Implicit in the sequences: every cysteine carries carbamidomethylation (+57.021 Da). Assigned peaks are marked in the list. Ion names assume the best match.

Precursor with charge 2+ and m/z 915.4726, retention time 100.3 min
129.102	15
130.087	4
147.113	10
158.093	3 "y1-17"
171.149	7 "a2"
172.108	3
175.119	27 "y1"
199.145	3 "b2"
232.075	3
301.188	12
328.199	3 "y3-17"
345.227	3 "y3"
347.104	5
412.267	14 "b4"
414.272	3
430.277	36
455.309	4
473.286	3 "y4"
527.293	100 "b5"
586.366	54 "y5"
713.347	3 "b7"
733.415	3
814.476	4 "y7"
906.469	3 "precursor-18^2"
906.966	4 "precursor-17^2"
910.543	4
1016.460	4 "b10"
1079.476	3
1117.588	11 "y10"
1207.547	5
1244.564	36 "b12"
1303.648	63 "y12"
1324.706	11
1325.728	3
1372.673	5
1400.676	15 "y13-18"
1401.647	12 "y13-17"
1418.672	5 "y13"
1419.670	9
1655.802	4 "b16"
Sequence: VVGRN[+0.9840]GESSELDLQGIR
Probability: 99%
Molecular formula: C75H128N24O29
Calculated mass: 1828.9279 Da
Explained intensity: 74%
Bonds covered: 9 of 16
Protein match: Protein canopy homolog 2 (CNPY2, Q9Y2B0)
Residues: 108-124
Neutral mass: 1828.931 Da

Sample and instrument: The sample under study is from Homo sapiens. Experimental condition: material: cell line; strain: OVSAHO. Digestion: trypsin. Precursor fragmentation: HCD.